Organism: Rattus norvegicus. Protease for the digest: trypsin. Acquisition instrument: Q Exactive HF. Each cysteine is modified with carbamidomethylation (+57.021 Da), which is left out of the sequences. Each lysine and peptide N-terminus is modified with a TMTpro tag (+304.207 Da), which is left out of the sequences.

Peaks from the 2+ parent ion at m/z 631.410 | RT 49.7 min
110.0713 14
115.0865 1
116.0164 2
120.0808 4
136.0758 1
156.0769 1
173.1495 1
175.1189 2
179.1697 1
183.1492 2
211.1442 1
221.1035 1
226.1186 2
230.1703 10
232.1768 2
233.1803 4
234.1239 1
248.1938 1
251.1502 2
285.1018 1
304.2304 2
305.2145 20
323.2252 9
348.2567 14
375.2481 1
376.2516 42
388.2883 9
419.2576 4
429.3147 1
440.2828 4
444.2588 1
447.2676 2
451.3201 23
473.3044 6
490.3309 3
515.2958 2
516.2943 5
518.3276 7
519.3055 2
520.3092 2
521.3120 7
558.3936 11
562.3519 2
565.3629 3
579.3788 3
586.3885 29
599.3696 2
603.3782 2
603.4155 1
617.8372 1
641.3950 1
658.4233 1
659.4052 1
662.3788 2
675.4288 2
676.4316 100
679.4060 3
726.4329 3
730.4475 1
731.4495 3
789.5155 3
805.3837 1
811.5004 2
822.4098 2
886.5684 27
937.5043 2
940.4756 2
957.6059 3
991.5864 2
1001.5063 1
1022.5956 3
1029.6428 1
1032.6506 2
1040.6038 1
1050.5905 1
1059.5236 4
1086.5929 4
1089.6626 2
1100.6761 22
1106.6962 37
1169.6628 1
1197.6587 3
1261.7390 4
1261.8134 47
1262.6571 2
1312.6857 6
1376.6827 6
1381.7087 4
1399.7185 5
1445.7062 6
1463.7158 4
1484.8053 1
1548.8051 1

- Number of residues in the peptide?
  Its length is 7 residues.

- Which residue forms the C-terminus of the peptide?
  Residue: lysine (K).

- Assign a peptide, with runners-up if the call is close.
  {"APLPGAK": "98%"}

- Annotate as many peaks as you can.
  {"676.43": "y4", "1261.81": "prec", "376.25": "b1", "586.39": "b3", "886.57": "y6", "451.32": "y1", "305.21": "intact tag", "348.26": "a1", "558.39": "a3", "473.30": "b2", "579.38": "y3", "789.52": "y5", "183.15": "internal PL-CO", "811.50": "b6", "226.12": "internal PGA", "562.35": "y3-NH3", "211.14": "internal PL", "659.41": "y4-NH3", "658.42": "y4-H2O"}

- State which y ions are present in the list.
  y1, y3, y4, y5 and y6.

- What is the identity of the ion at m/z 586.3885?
  m/z 586.3885 represents b3, namely the first 3 residues (APL), charge 1+.